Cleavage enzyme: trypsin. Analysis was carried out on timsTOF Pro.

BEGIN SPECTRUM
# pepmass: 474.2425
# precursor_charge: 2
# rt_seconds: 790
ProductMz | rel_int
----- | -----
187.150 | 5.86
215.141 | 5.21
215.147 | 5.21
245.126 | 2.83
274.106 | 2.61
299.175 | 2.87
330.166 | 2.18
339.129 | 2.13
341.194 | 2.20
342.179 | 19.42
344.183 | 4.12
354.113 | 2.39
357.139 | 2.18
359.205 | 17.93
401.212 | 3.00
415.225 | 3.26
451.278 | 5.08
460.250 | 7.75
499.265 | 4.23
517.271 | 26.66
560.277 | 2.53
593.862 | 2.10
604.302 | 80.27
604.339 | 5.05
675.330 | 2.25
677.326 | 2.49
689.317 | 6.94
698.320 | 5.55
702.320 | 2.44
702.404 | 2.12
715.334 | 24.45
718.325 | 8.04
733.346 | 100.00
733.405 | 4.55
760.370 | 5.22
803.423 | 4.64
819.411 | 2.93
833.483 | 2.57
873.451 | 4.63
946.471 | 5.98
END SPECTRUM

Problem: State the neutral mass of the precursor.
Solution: (m/z − 1.00728) × 2 = 946.470 Da.

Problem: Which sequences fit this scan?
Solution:
- TLQ[Deamidated]SGTPSR | high, 99%

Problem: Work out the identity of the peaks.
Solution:
- y3, 359.205
- y4, 460.250
- y5, 517.271
- y6, 604.302
- y7, 733.346
- b2, 215.141
- b3, 344.183
- y2-NH3, 245.126
- y3-H2O, 341.194
- y3-NH3, 342.179
- y5-H2O, 499.265
- y7-H2O, 715.334
- internal-LQ[Deamidated]S, 330.166

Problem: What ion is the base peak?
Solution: What appears at m/z 733.346 is y7, namely the last 7 residues (QSGTPSR), charge 1+.

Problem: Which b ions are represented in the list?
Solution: b2 and b3.

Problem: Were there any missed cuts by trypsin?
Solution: Count: 0.

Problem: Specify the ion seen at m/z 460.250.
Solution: Assignment for m/z 460.250: y4, i.e. the last 4 residues (TPSR), charge 1+.